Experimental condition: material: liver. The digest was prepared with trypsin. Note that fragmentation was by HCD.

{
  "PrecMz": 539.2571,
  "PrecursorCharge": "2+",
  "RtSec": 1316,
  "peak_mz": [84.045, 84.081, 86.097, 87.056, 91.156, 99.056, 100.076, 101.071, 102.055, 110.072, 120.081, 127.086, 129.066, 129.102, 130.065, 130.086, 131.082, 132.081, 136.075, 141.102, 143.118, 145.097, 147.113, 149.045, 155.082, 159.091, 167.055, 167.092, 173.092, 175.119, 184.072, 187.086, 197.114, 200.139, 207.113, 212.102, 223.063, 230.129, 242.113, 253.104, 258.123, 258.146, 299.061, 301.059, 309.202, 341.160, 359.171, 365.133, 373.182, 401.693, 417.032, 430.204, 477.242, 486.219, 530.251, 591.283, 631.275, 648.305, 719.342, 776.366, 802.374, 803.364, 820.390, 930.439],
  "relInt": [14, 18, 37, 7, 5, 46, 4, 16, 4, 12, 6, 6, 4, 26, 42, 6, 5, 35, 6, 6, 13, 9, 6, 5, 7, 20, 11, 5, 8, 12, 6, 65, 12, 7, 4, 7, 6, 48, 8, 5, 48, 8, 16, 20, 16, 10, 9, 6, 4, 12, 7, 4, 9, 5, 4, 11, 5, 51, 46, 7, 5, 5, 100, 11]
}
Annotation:
m/z 175.119: y1
m/z 477.242: y4
m/z 591.283: y5
m/z 648.305: y6
m/z 719.342: y7
m/z 820.390: y8
m/z 258.123: b2
m/z 359.171: b3
m/z 430.204: b4
m/z 373.182: y3-NH3
m/z 631.275: y6-NH3
m/z 802.374: y8-H2O
m/z 803.364: y8-NH3
m/z 401.693: y8-H2O++
m/z 341.160: b3-H2O
m/z 230.129: a2
m/z 530.251: precursor-H2O++
m/z 101.071: internal AG-CO
m/z 129.066: internal AG
m/z 145.097: internal TA-CO
m/z 155.082: internal TA-H2O
m/z 173.092: internal TA
m/z 87.056: imm. N
m/z 159.091: imm. W
ID: AWTAGNSNTR (confident)
Modified residues: none | Chemical formula: C44H68N16O16 | Calculated mass: 1076.4999 Da | Precursor error: -0.3 ppm | Share of listed intensity explained: 46% | Backbone bonds with an ion: 6 of 9 | Termini: one end was not made by the enzyme | Order taken from the database: A1-W2, S7-T9